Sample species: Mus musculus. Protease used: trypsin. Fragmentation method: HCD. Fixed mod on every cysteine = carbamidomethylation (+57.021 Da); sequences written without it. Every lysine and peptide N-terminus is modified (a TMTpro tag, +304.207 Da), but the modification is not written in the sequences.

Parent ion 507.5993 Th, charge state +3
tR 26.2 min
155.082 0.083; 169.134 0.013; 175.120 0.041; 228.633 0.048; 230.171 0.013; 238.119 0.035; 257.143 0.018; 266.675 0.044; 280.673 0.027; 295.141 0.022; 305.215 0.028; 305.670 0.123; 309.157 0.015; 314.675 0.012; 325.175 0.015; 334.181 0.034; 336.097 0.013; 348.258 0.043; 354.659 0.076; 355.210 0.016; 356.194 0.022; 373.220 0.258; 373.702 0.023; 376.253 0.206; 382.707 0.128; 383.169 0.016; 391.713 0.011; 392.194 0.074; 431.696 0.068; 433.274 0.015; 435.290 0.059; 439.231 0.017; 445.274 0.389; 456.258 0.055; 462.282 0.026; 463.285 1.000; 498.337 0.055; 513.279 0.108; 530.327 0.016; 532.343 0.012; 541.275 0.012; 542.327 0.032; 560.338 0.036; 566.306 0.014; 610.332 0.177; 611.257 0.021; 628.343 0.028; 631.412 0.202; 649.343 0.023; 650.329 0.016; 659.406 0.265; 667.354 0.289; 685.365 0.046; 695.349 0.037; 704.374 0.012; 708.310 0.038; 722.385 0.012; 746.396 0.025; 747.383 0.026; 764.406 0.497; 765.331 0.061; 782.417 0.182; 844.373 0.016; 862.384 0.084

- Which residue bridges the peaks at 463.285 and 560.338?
  Gap: 97.053 | Match: proline (P) | Residue mass: 97.053

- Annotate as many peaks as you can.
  {"y1": 175.120, "y3": 373.220, "y5": 611.257, "y6": 708.310, "y6(2+)": 354.659, "y7": 765.331, "y7(2+)": 383.169, "y8": 862.384, "y8(2+)": 431.696, "b1": 376.253, "b2": 463.285, "b3": 560.338, "b4": 659.406, "y3-H2O": 355.210, "y3-NH3": 356.194, "y4-H3PO4": 456.258, "y4-H3PO4(2+)": 228.633, "y5-H3PO4": 513.279, "y5-H3PO4(2+)": 257.143, "y6-H3PO4": 610.332, "y6-H3PO4(2+)": 305.670, "y7-H3PO4": 667.354, "y7-H3PO4(2+)": 334.181, "y8-H3PO4": 764.406, "y8-H2O": 844.373, "y8-H3PO4(2+)": 382.707, "b2-H2O": 445.274, "b3-H2O": 542.327, "a1": 348.258, "a2": 435.290, "a3": 532.343, "a4": 631.412, "int PG": 155.082, "int PGPG": 309.157, "int PGT[Phospho]": 336.097, "whole tag": 305.215}

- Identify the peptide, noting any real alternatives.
  ASPVPGPGT[Phospho]PTR
Confidence: 0.99